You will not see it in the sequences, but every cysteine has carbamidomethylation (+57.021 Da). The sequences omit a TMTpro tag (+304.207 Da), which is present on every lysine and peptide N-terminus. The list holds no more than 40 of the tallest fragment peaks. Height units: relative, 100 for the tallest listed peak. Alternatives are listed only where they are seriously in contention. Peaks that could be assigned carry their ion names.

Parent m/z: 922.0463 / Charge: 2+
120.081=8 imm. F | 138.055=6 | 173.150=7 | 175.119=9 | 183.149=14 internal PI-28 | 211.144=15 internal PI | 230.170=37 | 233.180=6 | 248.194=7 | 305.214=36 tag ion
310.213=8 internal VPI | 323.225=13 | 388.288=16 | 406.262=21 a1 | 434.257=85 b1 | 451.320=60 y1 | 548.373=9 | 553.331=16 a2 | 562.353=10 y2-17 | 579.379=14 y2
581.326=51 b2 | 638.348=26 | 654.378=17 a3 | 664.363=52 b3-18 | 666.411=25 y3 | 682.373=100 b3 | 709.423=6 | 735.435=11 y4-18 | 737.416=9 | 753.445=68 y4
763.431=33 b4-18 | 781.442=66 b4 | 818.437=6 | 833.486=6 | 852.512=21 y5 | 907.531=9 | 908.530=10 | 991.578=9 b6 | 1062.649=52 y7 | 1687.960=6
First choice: EFTVPIVSSQK
Posterior probability: 0.99
PTMs: only the fixed ones | Elemental formula: C72[13C]14H141N15[15N]4O24 | Calculated mass: 1842.0748 Da | Precursor mass error: +1.8 ppm | Matched intensity: 81% | Backbone bonds with an ion: 9 of 10 | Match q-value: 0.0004 | Organism: Mus musculus | Observed mass: 1842.078 Da | Stretches of unproven order: P5-I6

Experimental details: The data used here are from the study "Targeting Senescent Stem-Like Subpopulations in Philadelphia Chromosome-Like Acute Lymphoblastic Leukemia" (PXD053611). The analysed material came from Mus musculus. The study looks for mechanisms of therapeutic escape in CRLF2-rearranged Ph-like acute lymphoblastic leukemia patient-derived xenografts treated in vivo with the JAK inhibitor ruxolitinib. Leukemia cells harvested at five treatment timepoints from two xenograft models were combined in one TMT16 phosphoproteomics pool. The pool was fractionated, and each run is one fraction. Conditions of this sample: run type: fraction series; material: leukemia cells from xenograft; health: CRLF2-rearranged Ph-like B-cell acute lymphoblastic leukemia; treatment: ruxolitinib in vivo; extract: TiO2 phosphopeptide enrichment; mixed channels: ruxolitinib 0, 3, 7, 28, 56 days in two xenograft models; fraction: 19. The protein sample was treated with trypsin for digestion. Note that the data were acquired on Q Exactive HF with HCD fragmentation.